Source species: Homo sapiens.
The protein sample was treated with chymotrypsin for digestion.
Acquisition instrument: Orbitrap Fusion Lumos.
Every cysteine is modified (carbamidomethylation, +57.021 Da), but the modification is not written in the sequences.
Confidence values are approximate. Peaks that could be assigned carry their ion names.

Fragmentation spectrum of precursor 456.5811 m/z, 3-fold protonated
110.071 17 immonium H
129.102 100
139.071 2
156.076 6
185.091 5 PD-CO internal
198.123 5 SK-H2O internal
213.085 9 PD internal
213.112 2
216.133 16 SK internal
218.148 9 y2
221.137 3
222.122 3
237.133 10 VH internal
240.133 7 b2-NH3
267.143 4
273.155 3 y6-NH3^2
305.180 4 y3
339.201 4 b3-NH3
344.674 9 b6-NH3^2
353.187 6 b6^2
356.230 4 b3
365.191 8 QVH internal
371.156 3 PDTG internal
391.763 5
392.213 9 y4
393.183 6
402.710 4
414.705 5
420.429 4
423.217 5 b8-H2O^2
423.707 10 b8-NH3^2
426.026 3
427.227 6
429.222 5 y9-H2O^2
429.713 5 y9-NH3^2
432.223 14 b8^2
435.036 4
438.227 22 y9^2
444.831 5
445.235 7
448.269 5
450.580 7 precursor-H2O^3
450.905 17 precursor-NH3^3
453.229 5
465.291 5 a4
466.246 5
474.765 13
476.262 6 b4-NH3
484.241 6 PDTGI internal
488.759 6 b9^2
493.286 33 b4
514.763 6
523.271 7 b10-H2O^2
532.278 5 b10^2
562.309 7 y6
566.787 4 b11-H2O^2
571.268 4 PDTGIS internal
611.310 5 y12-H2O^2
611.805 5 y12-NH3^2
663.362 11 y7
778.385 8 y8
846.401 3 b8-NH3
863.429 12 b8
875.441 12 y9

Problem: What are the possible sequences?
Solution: KQVHPDTGISSKA, near certain, 99%

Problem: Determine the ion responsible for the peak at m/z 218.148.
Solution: The signal at m/z 218.148 corresponds to y2, namely the last 2 residues (KA), charge 1+.

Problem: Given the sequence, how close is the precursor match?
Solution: Theory gives m/z 456.5808; the error is then +0.7 ppm.

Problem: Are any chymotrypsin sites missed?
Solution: None present.

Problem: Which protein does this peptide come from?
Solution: Histone H2B type 3-B (H2BC26, Q8N257), residues 47 to 59 (not unique: other genes encoding it, 14).